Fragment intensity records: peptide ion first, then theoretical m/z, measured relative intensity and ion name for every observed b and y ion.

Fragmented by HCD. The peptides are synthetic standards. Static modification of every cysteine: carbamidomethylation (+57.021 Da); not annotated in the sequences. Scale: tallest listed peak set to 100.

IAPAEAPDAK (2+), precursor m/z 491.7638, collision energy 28
(147.113, 1) = y1
(185.128, 7) = b2
(218.150, 13) = y2
(399.703, 100) = y8++
(430.230, 3) = y4
(435.222, 4) = y9++
(501.267, 4) = y5
(630.309, 8) = y6
(701.346, 9) = y7
(798.399, 19) = y8
(869.436, 1) = y9

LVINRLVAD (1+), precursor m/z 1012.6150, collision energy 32
(213.160, 15) = b2
(573.336, 17) = y5
(596.388, 49) = b5
(709.472, 18) = b6
(808.540, 28) = b7
(879.577, 100) = b8

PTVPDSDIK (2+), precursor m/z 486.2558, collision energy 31
(147.113, 17) = y1
(199.108, 38) = b2
(260.197, 30) = y2
(298.176, 11) = b3
(337.671, 4) = y6++
(375.224, 2) = y3
(387.206, 2) = y7++
(462.256, 13) = y4
(577.283, 3) = y5
(674.336, 100) = y6
(712.315, 10) = b7
(773.404, 27) = y7
(874.452, 26) = y8

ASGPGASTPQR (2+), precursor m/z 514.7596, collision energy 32
(159.076, 4) = b2
(175.119, 5) = y1
(313.151, 4) = b4
(370.172, 6) = b5
(400.230, 27) = y3
(407.214, 100) = y8++
(435.725, 37) = y9++
(441.209, 6) = b6
(479.241, 4) = y10++
(501.278, 17) = y4
(588.310, 70) = y5
(659.347, 25) = y6
(716.369, 49) = y7
(813.421, 13) = y8
(870.443, 12) = y9

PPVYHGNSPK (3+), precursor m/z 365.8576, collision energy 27
(147.113, 7) = y1
(195.113, 2) = b2
(244.166, 16) = y2
(294.181, 4) = b3
(297.655, 9) = b5++
(320.164, 12) = y6++
(326.166, 4) = b6++
(331.198, 5) = y3
(383.188, 13) = b7++
(401.696, 19) = y7++
(426.704, 19) = b8++
(445.241, 3) = y4
(451.230, 13) = y8++
(457.245, 14) = b4
(475.230, 2) = b9++
(499.756, 100) = y9++
(502.262, 36) = y5
(594.303, 2) = b5
(639.321, 20) = y6
(802.384, 37) = y7
(852.400, 5) = b8
(901.453, 7) = y8

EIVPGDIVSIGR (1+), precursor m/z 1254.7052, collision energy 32
(175.119, 13) = y1
(232.140, 4) = y2
(243.134, 3) = b2
(432.257, 7) = y4
(531.325, 6) = y5
(611.304, 3) = b6
(644.409, 100) = y6
(724.388, 7) = b7
(759.436, 3) = y7
(823.456, 4) = b8
(913.510, 19) = y9
(1012.579, 4) = y10
(1125.663, 15) = y11

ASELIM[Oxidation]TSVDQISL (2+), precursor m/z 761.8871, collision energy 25
(132.102, 6) = y1
(159.076, 3) = b2
(219.134, 100) = y2
(288.119, 5) = b3
(332.218, 11) = y3
(401.203, 35) = b4
(514.287, 32) = b5
(575.304, 3) = y5
(661.323, 24) = b6
(849.402, 4) = b8
(862.452, 11) = y8
(948.471, 11) = b9
(1009.487, 16) = y9
(1063.498, 11) = b10
(1191.556, 55) = b11
(1304.640, 23) = b12

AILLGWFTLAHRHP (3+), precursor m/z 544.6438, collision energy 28
(116.071, 5) = y1
(185.128, 27) = b2
(253.130, 2) = y2
(298.213, 21) = b3
(409.231, 2) = y3
(489.767, 2) = y8++
(546.290, 3) = y4
(582.807, 5) = y9++
(611.317, 56) = y10++
(617.327, 3) = y5
(667.859, 55) = y11++
(724.401, 100) = y12++
(831.458, 3) = y7

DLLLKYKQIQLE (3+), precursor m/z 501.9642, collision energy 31
(148.060, 96) = y1
(229.118, 100) = b2
(261.145, 51) = y2
(342.202, 43) = b3
(389.203, 5) = y3
(437.773, 4) = b7++
(455.286, 9) = b4
(501.803, 11) = b8++
(502.287, 14) = y4
(525.303, 18) = y8++
(558.345, 6) = b9++
(581.845, 15) = y9++
(583.381, 2) = b5
(622.374, 7) = b10++
(638.387, 26) = y10++
(678.916, 2) = b11++
(694.929, 1) = y11++
(746.445, 8) = b6
(758.441, 7) = y6
(874.540, 4) = b7
(921.504, 13) = y7
(1002.598, 3) = b8
(1049.599, 10) = y8
(1115.682, 2) = b9

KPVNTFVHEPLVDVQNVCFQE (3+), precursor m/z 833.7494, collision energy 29
(148.060, 100) = y1
(226.155, 12) = b2
(276.119, 45) = y2
(423.187, 17) = y3
(526.780, 19) = b9++
(575.306, 17) = b10++
(631.848, 28) = b11++
(681.382, 17) = b12++
(738.896, 81) = b13++
(788.430, 47) = b14++
(852.459, 48) = b15++
(909.481, 82) = b16++
(959.015, 71) = b17++
(1039.030, 31) = b18++
(1052.552, 37) = b9
(1112.565, 37) = b19++

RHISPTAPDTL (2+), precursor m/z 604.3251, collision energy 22
(132.102, 1) = y1
(233.150, 11) = y2
(294.167, 2) = b2
(346.696, 1) = b6++
(348.177, 1) = y3
(382.214, 2) = b7++
(407.251, 11) = b3
(430.741, 2) = b8++
(445.229, 68) = y4
(488.254, 14) = b9++
(494.283, 16) = b4
(516.266, 10) = y5
(538.778, 44) = b10++
(591.336, 1) = b5
(692.384, 10) = b6
(714.367, 13) = y7
(763.421, 100) = b7
(801.399, 8) = y8
(914.483, 2) = y9
(975.501, 13) = b9
(1076.548, 4) = b10